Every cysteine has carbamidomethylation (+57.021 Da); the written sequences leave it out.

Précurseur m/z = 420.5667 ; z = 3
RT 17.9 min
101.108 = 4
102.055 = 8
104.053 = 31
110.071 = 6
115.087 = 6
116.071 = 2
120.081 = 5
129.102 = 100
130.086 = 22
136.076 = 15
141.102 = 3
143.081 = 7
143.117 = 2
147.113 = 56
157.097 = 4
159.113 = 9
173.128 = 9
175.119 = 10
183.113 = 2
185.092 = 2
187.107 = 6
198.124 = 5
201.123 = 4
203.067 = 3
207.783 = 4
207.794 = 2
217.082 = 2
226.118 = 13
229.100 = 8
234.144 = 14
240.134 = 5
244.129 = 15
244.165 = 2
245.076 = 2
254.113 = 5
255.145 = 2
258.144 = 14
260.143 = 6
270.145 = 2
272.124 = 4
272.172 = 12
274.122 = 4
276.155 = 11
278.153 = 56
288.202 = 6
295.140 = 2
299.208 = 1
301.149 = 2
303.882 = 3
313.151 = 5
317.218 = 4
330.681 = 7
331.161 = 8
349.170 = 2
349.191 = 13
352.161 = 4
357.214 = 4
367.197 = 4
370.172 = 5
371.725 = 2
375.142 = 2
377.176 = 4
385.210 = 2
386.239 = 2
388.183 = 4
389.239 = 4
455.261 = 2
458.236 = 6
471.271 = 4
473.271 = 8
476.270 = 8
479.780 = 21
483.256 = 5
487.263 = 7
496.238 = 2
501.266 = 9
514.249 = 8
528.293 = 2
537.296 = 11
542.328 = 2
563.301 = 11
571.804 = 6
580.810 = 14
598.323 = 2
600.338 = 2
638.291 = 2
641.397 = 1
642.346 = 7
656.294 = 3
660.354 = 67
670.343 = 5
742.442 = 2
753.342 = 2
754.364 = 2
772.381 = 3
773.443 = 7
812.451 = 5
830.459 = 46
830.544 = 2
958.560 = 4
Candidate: VSN[Deamidated]KGLPSSIEK - 0.99
Modified residues: deamidation on N3; Chemical formula: C54H94N14O20; Theoretical neutral mass: 1258.6769 Da; Precursor error: +1.1 ppm; Bonds covered: 11 of 11; Residues whose order the peaks leave open: none
Assignments:
147.113	y1
276.155	y2
389.239	y3
476.270	y4
563.301	y5
660.354	y6
330.681	y6++
773.443	y7
830.459	y8
958.560	y9
479.780	y9++
537.296	y10++
580.810	y11++
187.107	b2
244.129	b5++
600.338	b6
129.102	y1-H2O
130.086	y1-NH3
258.144	y2-H2O
642.346	y6-H2O
812.451	y8-H2O
471.271	y9-NH3++
528.293	y10-H2O++
571.804	y11-H2O++
159.113	a2
157.097	internal PS-CO
173.128	internal SI-CO
183.113	internal SI-H2O
185.092	internal PS
201.123	internal SI
203.067	internal SN[Deamidated]
254.113	internal PSS-H2O
272.124	internal PSS
299.208	internal KGL
301.149	internal N[Deamidated]KG
313.151	internal SN[Deamidated]K-H2O
331.161	internal SN[Deamidated]K
385.210	internal LPSS
388.183	internal SN[Deamidated]KG
514.249	internal PSSIE
101.108	immonium K
102.055	immonium E

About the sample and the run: The sample was taken from Homo sapiens. Conditions of this sample: material: right atrium biopsy; clinical group: mitral valve regurgitation; fraction: 9. Digestion protease: trypsin. For these measurements the instrument was Q Exactive and fragmentation was done by HCD.